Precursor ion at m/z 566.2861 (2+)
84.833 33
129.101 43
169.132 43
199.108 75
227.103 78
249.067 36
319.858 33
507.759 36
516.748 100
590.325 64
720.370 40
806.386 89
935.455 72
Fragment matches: 590.325 (y5), 806.386 (y7), 935.455 (y8), 516.748 (y9 2+), 169.132 (a2), 199.108 (internal PE-CO), 227.103 (internal PE)
Top hit: VPESETVSQR (0.90)
Calculated mass: 1130.5568 Da
Precursor error: +0.8 ppm
Explained intensity: 70%
Backbone bonds with an ion: 4 of 9
Protein: Dihydroorotate dehydrogenase B (NAD(+)), electron transfer subunit (pyrK, Q8DQ38)
Position in protein: 232-241
Organism: Streptococcus pneumoniae
Precursor neutral mass: 1130.558 Da

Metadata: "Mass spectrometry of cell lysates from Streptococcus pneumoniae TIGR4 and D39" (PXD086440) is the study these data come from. Organisms in this study: Streptococcus pneumoniae TIGR4 and Streptococcus pneumoniae D39. Experimental condition: strain: D39; genotype: wild type; material: cell lysate; extract: size-exclusion fractions 4-5, >10 kDa, SDS-PAGE band. The digest was prepared with trypsin. The mass spectrometer used for acquisition was Q Exactive HF.